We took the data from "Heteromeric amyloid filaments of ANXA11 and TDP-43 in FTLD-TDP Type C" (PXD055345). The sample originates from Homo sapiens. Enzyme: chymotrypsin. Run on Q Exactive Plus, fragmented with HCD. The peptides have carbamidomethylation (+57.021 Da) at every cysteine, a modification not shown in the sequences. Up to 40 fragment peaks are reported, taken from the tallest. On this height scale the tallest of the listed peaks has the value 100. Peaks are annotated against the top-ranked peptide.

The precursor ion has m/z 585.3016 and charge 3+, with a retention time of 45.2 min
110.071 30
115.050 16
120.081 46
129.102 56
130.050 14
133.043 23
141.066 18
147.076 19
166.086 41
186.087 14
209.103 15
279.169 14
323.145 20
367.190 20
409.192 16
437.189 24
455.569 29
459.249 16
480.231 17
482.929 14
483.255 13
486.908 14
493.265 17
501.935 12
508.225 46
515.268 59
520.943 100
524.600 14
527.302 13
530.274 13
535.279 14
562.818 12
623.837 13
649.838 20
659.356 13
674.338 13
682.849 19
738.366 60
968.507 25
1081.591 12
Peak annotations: 166.086 y1 +F, 279.169 y2 +I, 623.837 y11++, 659.356 y12++ +A, 115.050 b2 +GG, 186.087 b3 +A, 437.189 b6 +GGH, 508.225 b7 +A, 674.338 b15++, 738.366 b16++ +Q, 409.192 a6, 480.231 a7, 323.145 internal-AGGH, 110.071 Imm-H, 120.081 Imm-F, 133.043 Imm-C(cam)
Peptide call: GGAGGHAPGVARKACQIF 0.90
Molecular formula: C75H120N26O21S; Calculated monoisotopic mass: 1752.8842 Da; Cleavages seen: 7 of 17; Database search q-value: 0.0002; Order taken from the database: G4-H6, P8-C15